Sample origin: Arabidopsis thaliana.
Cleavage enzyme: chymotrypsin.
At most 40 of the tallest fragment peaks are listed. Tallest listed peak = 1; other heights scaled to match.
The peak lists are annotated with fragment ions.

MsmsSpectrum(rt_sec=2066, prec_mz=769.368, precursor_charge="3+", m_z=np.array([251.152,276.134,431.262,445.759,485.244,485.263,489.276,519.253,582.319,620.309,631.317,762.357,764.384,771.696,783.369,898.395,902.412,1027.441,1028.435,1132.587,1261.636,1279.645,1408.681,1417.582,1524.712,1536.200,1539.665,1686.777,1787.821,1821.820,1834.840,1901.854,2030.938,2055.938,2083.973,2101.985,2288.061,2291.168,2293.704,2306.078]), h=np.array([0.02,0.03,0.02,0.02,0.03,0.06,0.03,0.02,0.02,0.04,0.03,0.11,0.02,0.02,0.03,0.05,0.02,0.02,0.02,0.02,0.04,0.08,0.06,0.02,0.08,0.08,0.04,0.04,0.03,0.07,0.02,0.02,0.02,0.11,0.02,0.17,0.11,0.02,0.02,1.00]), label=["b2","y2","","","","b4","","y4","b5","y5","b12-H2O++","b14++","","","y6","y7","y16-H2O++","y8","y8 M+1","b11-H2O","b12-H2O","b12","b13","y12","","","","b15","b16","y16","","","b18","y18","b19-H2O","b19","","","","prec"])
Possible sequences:
1. IHPHPPPISSSEEDYTDKAW, 99%
Formula: C104H148N26O34
Theoretical neutral mass: 2305.0651 Da
Matched intensity: 80%
Backbone bonds with an ion: 11 of 19
Observed mass: 2305.082 Da